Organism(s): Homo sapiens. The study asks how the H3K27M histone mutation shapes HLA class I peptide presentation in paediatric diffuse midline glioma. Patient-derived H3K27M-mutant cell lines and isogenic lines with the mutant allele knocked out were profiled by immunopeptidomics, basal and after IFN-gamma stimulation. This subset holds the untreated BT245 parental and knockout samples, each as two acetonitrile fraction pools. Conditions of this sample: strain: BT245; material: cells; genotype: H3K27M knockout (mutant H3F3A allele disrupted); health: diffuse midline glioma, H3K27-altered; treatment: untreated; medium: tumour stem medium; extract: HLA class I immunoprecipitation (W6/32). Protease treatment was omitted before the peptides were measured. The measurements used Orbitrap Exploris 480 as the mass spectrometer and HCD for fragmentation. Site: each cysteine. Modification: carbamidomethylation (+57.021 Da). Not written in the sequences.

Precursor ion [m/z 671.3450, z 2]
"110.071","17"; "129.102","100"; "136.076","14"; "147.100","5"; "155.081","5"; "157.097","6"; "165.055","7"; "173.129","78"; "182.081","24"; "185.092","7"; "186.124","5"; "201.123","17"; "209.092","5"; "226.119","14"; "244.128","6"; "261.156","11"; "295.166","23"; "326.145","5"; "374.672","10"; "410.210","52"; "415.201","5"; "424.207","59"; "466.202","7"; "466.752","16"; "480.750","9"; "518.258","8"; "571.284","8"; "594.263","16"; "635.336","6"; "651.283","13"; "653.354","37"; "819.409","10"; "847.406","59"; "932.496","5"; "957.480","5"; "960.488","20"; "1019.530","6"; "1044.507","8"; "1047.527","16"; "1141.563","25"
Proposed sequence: SLPSGSHQGPVIY
Est. probability: 90%
Molecular formula: C60H92N16O19 | Monoisotopic mass: 1340.6725 Da | Matched intensity: 35% | Backbone bonds with an ion: 5 of 12 | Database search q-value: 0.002 | Protein match: Myelin protein zero-like protein 1 (MPZL1, O95297) | Precursor neutral mass: 1340.675 Da | Order not fixed by the main ion series: S1-L2, G5-V11
Explained peaks: immonium H = 110.071 | immonium Y = 136.076 | a2 = 173.129 | y1 = 182.081 | b2 = 201.123 | y2 = 295.166 | internal PSGSH = 466.202 | y11^2 = 571.284 | internal PSGSHQ = 594.263 | y9 = 957.480 | a11 = 1019.530 | y10 = 1044.507 | b11 = 1047.527 | y11 = 1141.563